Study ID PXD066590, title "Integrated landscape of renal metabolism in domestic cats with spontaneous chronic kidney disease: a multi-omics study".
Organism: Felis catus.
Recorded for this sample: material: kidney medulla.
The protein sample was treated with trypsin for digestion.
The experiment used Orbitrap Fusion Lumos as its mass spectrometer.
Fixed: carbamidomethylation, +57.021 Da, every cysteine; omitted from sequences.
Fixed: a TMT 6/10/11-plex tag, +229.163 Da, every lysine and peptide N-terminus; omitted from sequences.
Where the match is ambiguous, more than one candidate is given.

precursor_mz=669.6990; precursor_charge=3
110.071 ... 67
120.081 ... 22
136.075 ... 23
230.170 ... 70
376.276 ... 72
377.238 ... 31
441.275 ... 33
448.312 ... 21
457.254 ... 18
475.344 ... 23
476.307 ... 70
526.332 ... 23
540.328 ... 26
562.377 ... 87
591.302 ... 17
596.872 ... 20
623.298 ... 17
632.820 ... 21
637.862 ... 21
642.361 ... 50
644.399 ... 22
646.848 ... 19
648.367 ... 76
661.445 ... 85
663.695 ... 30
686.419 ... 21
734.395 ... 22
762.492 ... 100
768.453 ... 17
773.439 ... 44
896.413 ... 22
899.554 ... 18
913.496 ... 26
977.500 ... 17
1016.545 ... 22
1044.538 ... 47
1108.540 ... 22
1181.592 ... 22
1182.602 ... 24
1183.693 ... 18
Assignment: FVPAEM[Oxidation]GMHTVSVK - strong or FVPAEMGM[Oxidation]HTVSVK - very weak
The peaks do not settle the modification site.
PTMs: oxidation on M6
Chemical formula: C84[13C]8H149N19[15N]2O24S2
Bonds covered: 11 of 13
Organism: Felis catus
Precursor neutral mass: 2006.075 Da
Peak assignments for the first candidate: y1 at 376.276, y2 at 475.344, y3 at 562.377, y4 at 661.445, y5 at 762.492, y6 at 899.554, b1 at 377.238, b2 at 476.307, b4 at 644.399, b5 at 773.439, b7 at 977.500, b8 at 1108.540, b9^2 at 623.298, y6-H2O^2 at 441.275, b7-CH4SO at 913.496, b8-CH4SO at 1044.538, b9-CH4SO at 1181.592, a2 at 448.312, parent-CH4SO^3 at 648.367, parent-H2O^3 at 663.695, imm(H) at 110.071, imm(F) at 120.081, whole tag at 230.170, b9-CH4SO iso1 at 1182.602